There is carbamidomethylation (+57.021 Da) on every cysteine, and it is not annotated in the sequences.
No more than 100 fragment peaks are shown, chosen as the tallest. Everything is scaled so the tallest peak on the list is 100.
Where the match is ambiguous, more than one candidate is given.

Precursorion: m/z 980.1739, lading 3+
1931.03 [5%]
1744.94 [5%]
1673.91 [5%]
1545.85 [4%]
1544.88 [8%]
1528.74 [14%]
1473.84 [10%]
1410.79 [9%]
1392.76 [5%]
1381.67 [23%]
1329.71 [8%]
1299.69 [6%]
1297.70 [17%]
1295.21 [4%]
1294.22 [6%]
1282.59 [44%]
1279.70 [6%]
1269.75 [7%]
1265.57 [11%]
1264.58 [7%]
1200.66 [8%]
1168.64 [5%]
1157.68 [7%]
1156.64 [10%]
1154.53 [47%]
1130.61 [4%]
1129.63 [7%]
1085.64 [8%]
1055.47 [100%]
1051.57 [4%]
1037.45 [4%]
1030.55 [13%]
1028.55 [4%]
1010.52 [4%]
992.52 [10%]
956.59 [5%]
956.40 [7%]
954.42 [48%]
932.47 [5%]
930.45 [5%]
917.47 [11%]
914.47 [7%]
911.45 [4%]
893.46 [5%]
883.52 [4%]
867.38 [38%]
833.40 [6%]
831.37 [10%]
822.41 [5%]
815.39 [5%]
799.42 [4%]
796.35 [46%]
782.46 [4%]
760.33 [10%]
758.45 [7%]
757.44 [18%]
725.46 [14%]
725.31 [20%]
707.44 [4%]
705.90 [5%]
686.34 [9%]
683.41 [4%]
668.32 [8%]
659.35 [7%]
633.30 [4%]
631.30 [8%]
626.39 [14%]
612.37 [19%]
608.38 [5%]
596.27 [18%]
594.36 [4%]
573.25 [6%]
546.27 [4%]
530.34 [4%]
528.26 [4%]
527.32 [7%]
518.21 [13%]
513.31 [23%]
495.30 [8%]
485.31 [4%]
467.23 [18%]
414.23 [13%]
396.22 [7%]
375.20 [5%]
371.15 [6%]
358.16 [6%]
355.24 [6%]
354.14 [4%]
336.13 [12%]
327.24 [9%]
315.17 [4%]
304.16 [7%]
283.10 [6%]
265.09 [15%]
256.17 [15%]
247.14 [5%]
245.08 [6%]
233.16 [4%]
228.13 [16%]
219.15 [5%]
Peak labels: {"int FV-CO": 219.15, "int VQ": 228.13, "int DE": 245.08, "int FV": 247.14, "b(3)": 256.17, "y(2)": 304.16, "int GVSA": 315.17, "a(4)": 327.24, "b(4)": 355.24, "int LDE": 358.16, "int FVQ": 375.20, "y(3)": 467.23, "a(6)": 485.31, "b(6)-H2O": 495.30, "b(6)": 513.31, "b(7)-H2O": 594.36, "y(4)": 596.27, "b(7)": 612.37, "b(8)-H2O": 707.44, "y(5)": 725.31, "b(8)": 725.46, "y(6)": 796.35, "y(7)": 867.38, "b(10)": 883.52, "y(8)": 954.42, "y(9)-H2O": 1037.45, "y(9)": 1055.47, "y(10)": 1154.53, "y(11)-H2O": 1264.58, "y(11)-NH3": 1265.57, "b(14)-H2O": 1279.70, "y(11)": 1282.59, "b(14)": 1297.70, "y(12)": 1381.67, "b(15)-H2O": 1392.76, "b(15)": 1410.79, "y(13)": 1528.74}
Peptide call: VVGVSAVLGTGLDELFVQVTSAAEEYER
Confidence in the match: confident, 99%
PTMs: none; Molecular formula: C130H208N32O45; Calculated mass: 2937.4971 Da; Precursor mass error: +0.9 ppm; Bonds covered: 19 of 27; Protein's organism: Homo sapiens; Neutral mass: 2937.500 Da

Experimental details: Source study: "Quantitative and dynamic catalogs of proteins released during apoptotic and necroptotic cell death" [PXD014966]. Material from Homo sapiens was analysed. Recorded for this sample: time: 7 h; method: label-free. Enzymatic digestion was performed using trypsin. Tandem mass spectra were obtained by HCD.